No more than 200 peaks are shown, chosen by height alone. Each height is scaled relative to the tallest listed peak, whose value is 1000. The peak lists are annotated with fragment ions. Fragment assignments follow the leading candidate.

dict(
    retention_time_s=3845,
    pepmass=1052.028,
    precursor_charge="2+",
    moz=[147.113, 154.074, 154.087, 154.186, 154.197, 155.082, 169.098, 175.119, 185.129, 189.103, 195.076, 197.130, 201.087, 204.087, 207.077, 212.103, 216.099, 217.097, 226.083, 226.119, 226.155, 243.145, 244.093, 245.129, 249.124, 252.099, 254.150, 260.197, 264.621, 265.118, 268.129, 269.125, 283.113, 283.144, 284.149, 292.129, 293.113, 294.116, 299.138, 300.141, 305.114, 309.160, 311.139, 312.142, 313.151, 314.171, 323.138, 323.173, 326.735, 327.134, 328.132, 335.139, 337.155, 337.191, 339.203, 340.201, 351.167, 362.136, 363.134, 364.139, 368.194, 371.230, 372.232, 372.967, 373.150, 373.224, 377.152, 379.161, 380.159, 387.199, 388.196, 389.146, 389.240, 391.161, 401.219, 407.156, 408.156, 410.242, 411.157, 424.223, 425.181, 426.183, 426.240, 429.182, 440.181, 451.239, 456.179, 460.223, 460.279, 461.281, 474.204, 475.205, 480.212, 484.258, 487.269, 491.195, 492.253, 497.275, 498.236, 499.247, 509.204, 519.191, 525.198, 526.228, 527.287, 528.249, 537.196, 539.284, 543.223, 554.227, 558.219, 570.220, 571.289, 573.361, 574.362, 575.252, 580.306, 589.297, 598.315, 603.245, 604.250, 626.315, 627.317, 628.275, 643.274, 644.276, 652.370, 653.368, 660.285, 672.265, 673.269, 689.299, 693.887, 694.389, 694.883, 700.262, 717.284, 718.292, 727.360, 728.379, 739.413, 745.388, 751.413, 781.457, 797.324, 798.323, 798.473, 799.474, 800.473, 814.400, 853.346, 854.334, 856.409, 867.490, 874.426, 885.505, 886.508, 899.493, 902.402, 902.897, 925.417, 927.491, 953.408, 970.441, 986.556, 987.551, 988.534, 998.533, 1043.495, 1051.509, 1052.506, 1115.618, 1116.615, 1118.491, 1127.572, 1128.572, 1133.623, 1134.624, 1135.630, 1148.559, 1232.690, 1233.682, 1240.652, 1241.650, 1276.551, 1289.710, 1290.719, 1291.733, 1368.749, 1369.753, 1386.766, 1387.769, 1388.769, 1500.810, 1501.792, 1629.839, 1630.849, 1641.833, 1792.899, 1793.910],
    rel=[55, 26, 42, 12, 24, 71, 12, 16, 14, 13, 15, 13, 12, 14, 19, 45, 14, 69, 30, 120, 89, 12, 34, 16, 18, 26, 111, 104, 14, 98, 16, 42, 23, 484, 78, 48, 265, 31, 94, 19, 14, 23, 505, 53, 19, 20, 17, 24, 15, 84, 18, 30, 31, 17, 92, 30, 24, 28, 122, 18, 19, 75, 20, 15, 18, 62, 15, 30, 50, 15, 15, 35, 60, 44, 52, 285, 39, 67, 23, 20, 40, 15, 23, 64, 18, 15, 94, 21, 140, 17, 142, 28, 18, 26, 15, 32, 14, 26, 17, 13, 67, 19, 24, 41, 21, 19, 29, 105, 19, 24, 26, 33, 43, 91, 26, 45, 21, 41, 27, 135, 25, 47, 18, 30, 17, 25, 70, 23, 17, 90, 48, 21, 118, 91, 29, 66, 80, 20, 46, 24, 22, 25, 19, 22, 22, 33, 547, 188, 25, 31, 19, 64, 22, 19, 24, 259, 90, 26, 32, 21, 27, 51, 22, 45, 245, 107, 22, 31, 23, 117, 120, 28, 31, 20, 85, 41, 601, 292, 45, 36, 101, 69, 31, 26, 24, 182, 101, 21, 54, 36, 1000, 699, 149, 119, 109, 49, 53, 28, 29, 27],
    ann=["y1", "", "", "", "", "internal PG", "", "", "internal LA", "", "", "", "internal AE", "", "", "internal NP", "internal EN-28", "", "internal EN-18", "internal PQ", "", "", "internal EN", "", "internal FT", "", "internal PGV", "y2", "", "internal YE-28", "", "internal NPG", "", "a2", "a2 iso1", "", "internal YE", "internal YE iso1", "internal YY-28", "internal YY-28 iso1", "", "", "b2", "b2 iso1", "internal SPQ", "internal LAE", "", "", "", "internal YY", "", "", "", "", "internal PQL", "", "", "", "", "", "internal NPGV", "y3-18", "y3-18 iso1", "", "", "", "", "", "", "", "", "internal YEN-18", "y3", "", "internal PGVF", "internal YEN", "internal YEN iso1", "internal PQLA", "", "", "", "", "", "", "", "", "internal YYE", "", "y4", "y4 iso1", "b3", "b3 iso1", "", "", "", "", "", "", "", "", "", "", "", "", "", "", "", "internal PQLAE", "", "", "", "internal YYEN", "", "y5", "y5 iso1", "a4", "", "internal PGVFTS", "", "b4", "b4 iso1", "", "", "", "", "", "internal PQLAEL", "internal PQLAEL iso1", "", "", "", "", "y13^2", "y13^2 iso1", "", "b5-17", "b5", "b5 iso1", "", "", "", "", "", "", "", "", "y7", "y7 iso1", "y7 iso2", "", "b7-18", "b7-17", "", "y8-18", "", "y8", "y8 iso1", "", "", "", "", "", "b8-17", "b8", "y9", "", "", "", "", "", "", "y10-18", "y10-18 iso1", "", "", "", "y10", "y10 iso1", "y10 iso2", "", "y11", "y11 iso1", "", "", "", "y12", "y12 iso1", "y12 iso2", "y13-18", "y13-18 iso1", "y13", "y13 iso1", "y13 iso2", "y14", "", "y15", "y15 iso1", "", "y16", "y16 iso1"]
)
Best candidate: FYYENPGVFTSPQLAELK
ID confidence: secure, 99%
PTMs: none | Bond coverage: 15 of 17 | Precursor neutral mass: 2102.041 Da | Residues whose order the peaks leave open: F1-Y2, P12-Q13

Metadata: Peptides were produced with trypsin as the protease. Fragmentation mode: HCD.